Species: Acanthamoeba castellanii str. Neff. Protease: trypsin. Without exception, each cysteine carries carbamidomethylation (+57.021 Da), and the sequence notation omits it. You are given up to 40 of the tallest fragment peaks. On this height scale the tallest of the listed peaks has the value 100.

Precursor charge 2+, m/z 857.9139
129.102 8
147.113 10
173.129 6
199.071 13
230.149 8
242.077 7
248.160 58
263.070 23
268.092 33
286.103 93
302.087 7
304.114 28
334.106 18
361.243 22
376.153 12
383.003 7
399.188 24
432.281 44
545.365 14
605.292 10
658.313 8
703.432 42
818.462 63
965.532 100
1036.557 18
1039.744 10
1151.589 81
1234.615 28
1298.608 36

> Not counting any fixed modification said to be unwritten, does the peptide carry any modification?
Yes. To report: oxidation on M5.

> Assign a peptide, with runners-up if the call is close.
DTSLM[Oxidation]DAFDSALAITK, firm, 99%

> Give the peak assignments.
129.102 [y_1-H2O+], 147.113 [y_1+], 199.071 [b_2-H2O+], 230.149 [y_2-H2O+], 248.160 [y_2+], 263.070 [M[Oxidation]D internal], 286.103 [b_3-H2O+], 304.114 [b_3+], 334.106 [M[Oxidation]DA internal], 361.243 [y_3+], 376.153 [LM[Oxidation]D internal], 399.188 [b_4-H2O+], 432.281 [y_4+], 545.365 [y_5+], 703.432 [y_7+], 818.462 [y_8+], 965.532 [y_9+], 1036.557 [y_10+], 1151.589 [y_11+]

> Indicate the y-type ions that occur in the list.
y1, y2, y3, y4, y5, y7, y8, y9, y10 and y11.

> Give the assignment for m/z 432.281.
m/z 432.281 represents y_4+, namely the last 4 residues (AITK), charge 1+.